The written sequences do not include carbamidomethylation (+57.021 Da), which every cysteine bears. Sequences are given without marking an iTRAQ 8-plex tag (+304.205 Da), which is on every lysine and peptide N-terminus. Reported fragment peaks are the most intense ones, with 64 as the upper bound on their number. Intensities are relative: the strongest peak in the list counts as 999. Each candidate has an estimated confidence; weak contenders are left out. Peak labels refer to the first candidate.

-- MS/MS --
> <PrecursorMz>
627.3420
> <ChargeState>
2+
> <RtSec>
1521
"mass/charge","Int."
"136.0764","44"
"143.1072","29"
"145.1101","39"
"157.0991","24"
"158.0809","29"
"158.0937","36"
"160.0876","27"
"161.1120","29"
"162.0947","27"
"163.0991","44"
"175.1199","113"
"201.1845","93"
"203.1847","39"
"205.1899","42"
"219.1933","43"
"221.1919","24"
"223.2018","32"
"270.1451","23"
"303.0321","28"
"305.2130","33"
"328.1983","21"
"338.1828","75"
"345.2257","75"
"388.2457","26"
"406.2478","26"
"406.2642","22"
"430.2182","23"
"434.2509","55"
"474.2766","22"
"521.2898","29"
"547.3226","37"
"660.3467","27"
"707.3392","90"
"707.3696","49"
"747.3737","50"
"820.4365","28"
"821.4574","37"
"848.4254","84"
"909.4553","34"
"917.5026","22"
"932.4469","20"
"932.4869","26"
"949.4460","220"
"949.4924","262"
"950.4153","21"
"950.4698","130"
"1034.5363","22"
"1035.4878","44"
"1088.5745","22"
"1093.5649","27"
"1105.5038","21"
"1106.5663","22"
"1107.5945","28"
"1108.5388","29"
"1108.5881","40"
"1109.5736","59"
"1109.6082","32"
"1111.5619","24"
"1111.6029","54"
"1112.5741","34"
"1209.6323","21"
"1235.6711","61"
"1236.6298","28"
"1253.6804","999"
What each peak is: 175.1199 [y1], 345.2257 [y3], 660.3467 [y5], 747.3737 [y6], 848.4254 [y7], 406.2642 [b1], 909.4553 [b5], 158.0937 [y1-NH3], 328.1983 [y3-NH3], 1253.6804 [precursor], 305.2130 [cleaved tag]
Potential peptides:
1) TTSWELGR, probability 90%
Modified residues: only the fixed ones
Chemical formula: C48[13C]7H88N15[15N]O17
Calculated mass: 1252.6719 Da
Precursor mass error: -1.9 ppm
Share of listed intensity explained: 39%
Observed mass: 1252.669 Da
Order not fixed by the main ion series: W4-E5, L6-G7

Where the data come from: The sample comes from Felis catus. Experimental condition: time: 7 days post-infection. The digesting enzyme was trypsin. The experiment used TripleTOF 5600 as its mass spectrometer.